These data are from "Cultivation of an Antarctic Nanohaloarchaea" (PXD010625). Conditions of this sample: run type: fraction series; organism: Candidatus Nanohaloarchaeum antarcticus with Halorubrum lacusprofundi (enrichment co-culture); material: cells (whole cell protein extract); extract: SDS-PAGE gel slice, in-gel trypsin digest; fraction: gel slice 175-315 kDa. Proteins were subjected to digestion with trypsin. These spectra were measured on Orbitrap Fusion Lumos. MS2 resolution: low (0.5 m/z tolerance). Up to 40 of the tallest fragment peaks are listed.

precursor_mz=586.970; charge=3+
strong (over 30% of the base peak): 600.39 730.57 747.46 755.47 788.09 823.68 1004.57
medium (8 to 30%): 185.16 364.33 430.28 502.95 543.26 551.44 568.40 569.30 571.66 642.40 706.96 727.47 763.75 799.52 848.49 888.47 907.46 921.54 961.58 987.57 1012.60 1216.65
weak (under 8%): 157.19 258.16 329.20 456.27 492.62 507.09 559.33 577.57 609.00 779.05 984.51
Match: LADGREIPC(+57.02)FGLTGPR
Confidence: firm
Formula: C76H123N23O23S; Monoisotopic mass: 1757.8883 Da; Share of listed intensity explained: 78%; Cleavages seen: 11 of 15; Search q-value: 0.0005; Precursor neutral mass: 1757.888 Da
Assignments: 185.16 b2; 329.20 y3; 430.28 y4; 502.95 y9(2+); 507.09 b9(2+); 543.26 y5; 559.33 y10(2+); 571.66 b10-18(2+) or b10-17(2+); 600.39 y6; 609.00 b11(2+); 642.40 b6; 706.96 b13-18(2+); 727.47 a7; 730.57 y13(2+); 747.46 y7; 755.47 b7; 779.05 y14-18(2+); 788.09 y14(2+); 823.68 y15(2+); 907.46 y8; 984.51 a9; 1004.57 y9; 1012.60 b9; 1216.65 b11